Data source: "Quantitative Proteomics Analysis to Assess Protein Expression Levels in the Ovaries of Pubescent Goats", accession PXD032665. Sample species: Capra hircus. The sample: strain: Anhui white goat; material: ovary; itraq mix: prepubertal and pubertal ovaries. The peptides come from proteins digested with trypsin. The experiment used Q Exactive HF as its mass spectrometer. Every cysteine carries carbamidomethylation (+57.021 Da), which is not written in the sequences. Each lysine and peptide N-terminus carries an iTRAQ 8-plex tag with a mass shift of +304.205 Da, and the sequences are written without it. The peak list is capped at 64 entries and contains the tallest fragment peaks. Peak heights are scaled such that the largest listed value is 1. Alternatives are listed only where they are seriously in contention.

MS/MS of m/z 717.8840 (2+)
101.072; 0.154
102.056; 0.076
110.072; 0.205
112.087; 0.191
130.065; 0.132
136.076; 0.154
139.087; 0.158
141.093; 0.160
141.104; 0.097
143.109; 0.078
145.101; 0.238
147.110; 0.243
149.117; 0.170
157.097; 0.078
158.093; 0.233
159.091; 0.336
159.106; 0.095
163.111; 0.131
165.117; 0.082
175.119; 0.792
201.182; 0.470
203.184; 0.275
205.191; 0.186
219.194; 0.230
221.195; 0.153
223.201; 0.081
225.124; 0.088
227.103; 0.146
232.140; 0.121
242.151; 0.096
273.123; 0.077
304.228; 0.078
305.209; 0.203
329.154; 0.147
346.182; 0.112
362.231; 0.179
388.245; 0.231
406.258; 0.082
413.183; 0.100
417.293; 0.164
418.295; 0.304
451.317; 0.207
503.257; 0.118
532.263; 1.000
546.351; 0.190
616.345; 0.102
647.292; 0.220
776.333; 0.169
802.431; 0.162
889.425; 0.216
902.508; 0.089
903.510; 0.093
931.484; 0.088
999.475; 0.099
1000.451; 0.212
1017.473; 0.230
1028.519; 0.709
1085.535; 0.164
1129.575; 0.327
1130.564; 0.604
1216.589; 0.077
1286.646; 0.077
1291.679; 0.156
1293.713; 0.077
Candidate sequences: {"IQLEDWNGR": 0.99}
Modifications: only the fixed ones | Elemental formula: C56[13C]7H99N18[15N]O19 | Monoisotopic mass: 1433.7570 Da | Precursor mass error: -2.5 ppm | Bonds covered: 8 of 8
What each peak is: 175.12 = y1, 232.14 = y2, 346.18 = y3, 532.26 = y4, 647.29 = y5, 776.33 = y6, 889.43 = y7, 1017.47 = y8, 418.30 = b1, 546.35 = b2, 903.51 = b5, 158.09 = y1-NH3, 329.15 = y3-NH3, 999.48 = y8-H2O, 1000.45 = y8-NH3, 101.07 = Q immonium, 102.06 = E immonium, 112.09 = R-NH3 immonium, 159.09 = W immonium